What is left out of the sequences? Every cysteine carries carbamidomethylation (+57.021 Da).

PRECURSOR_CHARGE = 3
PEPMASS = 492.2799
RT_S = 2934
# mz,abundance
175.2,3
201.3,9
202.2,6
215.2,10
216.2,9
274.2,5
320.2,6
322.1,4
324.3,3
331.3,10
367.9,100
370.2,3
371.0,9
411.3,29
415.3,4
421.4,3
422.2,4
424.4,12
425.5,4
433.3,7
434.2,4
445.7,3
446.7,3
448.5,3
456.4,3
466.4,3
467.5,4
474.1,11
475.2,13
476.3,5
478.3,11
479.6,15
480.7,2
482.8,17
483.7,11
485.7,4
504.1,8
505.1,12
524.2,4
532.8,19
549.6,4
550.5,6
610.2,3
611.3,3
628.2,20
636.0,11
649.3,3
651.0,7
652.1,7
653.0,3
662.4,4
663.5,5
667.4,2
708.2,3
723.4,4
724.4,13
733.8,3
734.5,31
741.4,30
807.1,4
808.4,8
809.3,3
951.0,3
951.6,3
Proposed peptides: {"VVDNSIIPIIPSAH": "90%"}
Elemental formula: C67H111N17O20; Calculated monoisotopic mass: 1473.8191 Da; Precursor mass error: -0.9 ppm; Share of listed intensity explained: 44%; Bond coverage: 4 of 13; Neutral mass: 1473.818 Da; Termini: one end was not made by the enzyme
Fragment annotation: 411.3 = y4+; 734.5 = y7+; 367.9 = y7++; 424.4 = y8++; 628.2 = b6+; 741.4 = b7+; 371.0 = b7++; 951.6 = b9+; 532.8 = b10++; 723.4 = b7-H2O+

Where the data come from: Derived from Verticillium longisporum. The proteins had been digested by trypsin. Spectra from LTQ Orbitrap Velos, fragmentation method CID. Fragments were measured at unit resolution, so match them within 0.5 m/z.